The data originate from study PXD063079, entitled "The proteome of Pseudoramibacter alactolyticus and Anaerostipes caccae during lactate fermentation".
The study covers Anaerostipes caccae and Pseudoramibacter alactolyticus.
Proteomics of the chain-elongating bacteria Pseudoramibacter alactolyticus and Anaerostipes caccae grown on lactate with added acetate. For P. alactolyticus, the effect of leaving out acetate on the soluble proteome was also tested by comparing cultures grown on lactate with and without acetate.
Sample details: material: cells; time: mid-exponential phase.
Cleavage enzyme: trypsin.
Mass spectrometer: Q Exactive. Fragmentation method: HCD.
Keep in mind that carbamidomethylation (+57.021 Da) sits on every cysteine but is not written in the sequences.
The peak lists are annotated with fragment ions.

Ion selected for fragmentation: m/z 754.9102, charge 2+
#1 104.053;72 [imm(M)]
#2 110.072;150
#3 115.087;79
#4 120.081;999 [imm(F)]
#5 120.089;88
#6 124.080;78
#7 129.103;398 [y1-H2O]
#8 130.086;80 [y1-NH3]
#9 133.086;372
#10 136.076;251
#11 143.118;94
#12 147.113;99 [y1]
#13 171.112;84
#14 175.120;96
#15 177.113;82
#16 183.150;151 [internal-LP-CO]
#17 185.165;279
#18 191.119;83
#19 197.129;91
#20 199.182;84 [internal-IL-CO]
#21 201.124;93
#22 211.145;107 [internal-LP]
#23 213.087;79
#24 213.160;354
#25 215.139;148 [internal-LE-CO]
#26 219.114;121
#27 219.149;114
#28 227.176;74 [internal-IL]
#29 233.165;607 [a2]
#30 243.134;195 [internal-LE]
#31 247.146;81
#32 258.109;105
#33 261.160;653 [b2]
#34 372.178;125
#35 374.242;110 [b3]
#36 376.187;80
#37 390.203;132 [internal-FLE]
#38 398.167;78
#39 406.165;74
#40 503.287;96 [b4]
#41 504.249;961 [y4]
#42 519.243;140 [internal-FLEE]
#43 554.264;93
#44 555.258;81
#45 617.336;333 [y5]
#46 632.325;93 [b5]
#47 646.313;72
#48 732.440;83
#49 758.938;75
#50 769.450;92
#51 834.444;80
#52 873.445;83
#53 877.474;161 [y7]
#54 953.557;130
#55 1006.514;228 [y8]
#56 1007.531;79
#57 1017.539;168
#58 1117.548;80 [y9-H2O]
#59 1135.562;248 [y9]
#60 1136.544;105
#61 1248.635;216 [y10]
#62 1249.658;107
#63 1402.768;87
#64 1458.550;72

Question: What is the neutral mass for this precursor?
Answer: Result 1507.806 Da; calc: (m/z − 1.00728) × 2.

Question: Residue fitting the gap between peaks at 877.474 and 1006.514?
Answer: The residue matching the gap of 129.040 is glutamate (E), residue mass 129.043.

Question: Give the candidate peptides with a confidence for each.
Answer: {"IFLEEFILPMEK": "high"}

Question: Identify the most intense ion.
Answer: That's imm(F) at m/z 120.081, in other words the immonium ion of phenylalanine.

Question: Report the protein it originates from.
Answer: Phosphoglycerate mutase family protein (ANACAC_00934, B0MBZ1, Anaerostipes caccae), residues 126 to 137.

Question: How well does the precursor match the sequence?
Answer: Error +4.1 ppm vs. calculated m/z 754.9071.